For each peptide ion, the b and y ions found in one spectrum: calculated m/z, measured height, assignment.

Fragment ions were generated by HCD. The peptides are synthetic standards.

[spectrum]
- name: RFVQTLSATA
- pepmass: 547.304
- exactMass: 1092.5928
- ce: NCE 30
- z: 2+
ProductMz | Int. (%) | label
191.103 | 80 | y2
262.140 | 6 | y3
316.679 | 16 | b5^2+
349.172 | 5 | y4
373.221 | 14 | b6^2+
403.245 | 10 | b3
416.737 | 20 | b7^2+
502.780 | 22 | b9^2+
531.304 | 23 | b4
632.352 | 41 | b5
745.436 | 64 | b6
832.468 | 57 | b7
903.505 | 100 | b8
1004.552 | 4 | b9

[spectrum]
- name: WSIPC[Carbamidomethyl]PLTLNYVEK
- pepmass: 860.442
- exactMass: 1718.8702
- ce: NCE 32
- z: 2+
ProductMz | Int. (%) | label
147.113 | 6 | y1
274.119 | 33 | b2
276.155 | 6 | y2
375.224 | 3 | y3
387.203 | 2 | b3
490.277 | 2 | y8^2+
538.287 | 5 | y4
538.803 | 9 | y9^2+
618.818 | 10 | y10^2+
644.286 | 1 | b5
652.330 | 13 | y5
667.345 | 31 | y11^2+
723.887 | 8 | y12^2+
765.414 | 12 | y6
866.462 | 17 | y7
979.546 | 5 | y8
1076.599 | 100 | y9
1236.629 | 11 | y10
1333.682 | 75 | y11
1446.766 | 2 | y12
1533.798 | 2 | y13

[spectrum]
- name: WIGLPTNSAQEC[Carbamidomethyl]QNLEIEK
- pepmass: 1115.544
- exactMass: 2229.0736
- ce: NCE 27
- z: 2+
ProductMz | Int. (%) | label
147.113 | 5 | y1
276.155 | 13 | y2
300.171 | 29 | b2
357.192 | 75 | b3
389.239 | 15 | y3
470.276 | 24 | b4
518.282 | 14 | y4
631.366 | 6 | y5
668.377 | 2 | b6
745.409 | 7 | y6
781.859 | 2 | y13^2+
832.383 | 1 | y14^2+
869.452 | 4 | b8
873.468 | 5 | y7
880.910 | 100 | y15^2+
937.452 | 9 | y16^2+
940.489 | 3 | b9
965.962 | 16 | y17^2+
1022.504 | 3 | y18^2+
1033.498 | 15 | y8
1068.547 | 2 | b10
1162.541 | 12 | y9
1197.590 | 2 | b11
1290.599 | 14 | y10
1357.620 | 1 | b12
1361.637 | 12 | y11
1448.669 | 12 | y12
1485.679 | 3 | b13
1562.712 | 6 | y13
1663.759 | 4 | y14
1712.806 | 2 | b15
1760.812 | 70 | y15
1841.849 | 2 | b16
1930.917 | 6 | y17

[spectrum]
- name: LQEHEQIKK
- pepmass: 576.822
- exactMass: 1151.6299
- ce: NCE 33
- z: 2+
ProductMz | Int. (%) | label
147.113 | 62 | y1
242.150 | 53 | b2
275.208 | 39 | y2
371.193 | 15 | b3
388.292 | 12 | y3
391.730 | 14 | y6^2+
456.251 | 15 | y7^2+
503.769 | 3 | b8^2+
508.251 | 30 | b4
516.350 | 11 | y4
520.280 | 26 | y8^2+
637.294 | 49 | b5
645.393 | 31 | y5
765.353 | 73 | b6
782.452 | 58 | y6
878.437 | 57 | b7
911.495 | 100 | y7
1006.532 | 14 | b8
1039.553 | 10 | y8

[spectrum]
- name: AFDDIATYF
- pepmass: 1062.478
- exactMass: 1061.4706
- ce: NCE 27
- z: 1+
ProductMz | Int. (%) | label
219.113 | 19 | b2
329.150 | 17 | y2
334.140 | 14 | b3
430.197 | 3 | y3
449.167 | 100 | b4
501.234 | 4 | y4
562.251 | 52 | b5
633.288 | 32 | b6
734.336 | 26 | b7
897.399 | 9 | b8

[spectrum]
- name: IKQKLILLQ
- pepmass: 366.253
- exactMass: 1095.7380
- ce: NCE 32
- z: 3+
ProductMz | Int. (%) | label
147.076 | 71 | y1
242.186 | 22 | b2
260.160 | 8 | y2
306.216 | 12 | b5^2+
362.758 | 16 | b6^2+
370.245 | 33 | b3
419.300 | 6 | b7^2+
498.340 | 18 | b4
611.424 | 61 | b5
724.508 | 100 | b6
837.592 | 35 | b7

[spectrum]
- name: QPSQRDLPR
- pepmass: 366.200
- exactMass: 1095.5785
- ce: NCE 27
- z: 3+
ProductMz | Int. (%) | label
136.589 | 2 | y2^2+
175.119 | 12 | y1
272.172 | 40 | y2
299.159 | 6 | b5^2+
313.151 | 2 | b3
328.696 | 25 | y5^2+
385.256 | 23 | y3
392.725 | 25 | y6^2+
436.241 | 100 | y7^2+
461.741 | 5 | b8^2+
484.767 | 24 | y8^2+
500.283 | 11 | y4
597.310 | 1 | b5